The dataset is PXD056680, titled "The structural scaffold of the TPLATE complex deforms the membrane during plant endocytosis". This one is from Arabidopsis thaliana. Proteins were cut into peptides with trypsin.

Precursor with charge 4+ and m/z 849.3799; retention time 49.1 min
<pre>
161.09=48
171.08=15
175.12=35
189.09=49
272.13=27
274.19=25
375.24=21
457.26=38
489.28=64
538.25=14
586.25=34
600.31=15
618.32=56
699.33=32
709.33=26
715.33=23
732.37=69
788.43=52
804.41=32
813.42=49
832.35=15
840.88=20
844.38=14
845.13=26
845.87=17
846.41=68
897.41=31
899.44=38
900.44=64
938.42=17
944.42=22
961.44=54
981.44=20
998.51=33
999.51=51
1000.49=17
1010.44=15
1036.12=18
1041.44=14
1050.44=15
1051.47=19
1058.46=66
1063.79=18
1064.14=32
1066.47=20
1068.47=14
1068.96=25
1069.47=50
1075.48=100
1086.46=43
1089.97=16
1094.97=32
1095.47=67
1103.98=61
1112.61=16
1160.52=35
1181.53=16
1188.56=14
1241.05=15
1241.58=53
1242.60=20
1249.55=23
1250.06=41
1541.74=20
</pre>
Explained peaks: 175.12: y_1 +R, 274.19: y_2 +V, 375.24: y_3 +T, 489.28: y_4 +N, 618.32: y_5 +E, 732.37: y_6 +N, 846.41: y_7 +N, 961.44: y_8 +D, 1075.48: y_9 +N, 538.25: y_9 2+, 1188.56: y_10 +I, 1249.55: y_23 2+, 1069.47: y_29 3+, 189.09: b_2 +ST, 897.41: b_8, 981.44: b_18 2+, 1068.47: b_20 2+ +SS, 1103.98: b_21 2+ +A, 1160.52: b_22 2+ +I, 600.31: y_5-H2O, 715.33: y_6-NH3, 944.42: y_8-NH3, 1058.46: y_9-NH3, 1241.58: y_11-H2O, 1241.05: y_23-NH3 2+, 171.08: b_2-H2O, 272.13: b_3-H2O, 1094.97: b_21-H2O 2+, 1095.47: b_21-NH3 2+, 161.09: a_2, 845.13: precursor-NH3 4+, 1250.06: y_23 2+ 13C
Interpretation: STTENNLHPGSDQPMHQSSSAINDNNENTVR
Match probability: 0.99
Other contenders: none
Formula: C134H212N46O56S
Error: +0.9 ppm
Explained intensity: 59%
Bond coverage: 14 of 30
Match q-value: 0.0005
Neutral mass: 3393.490 Da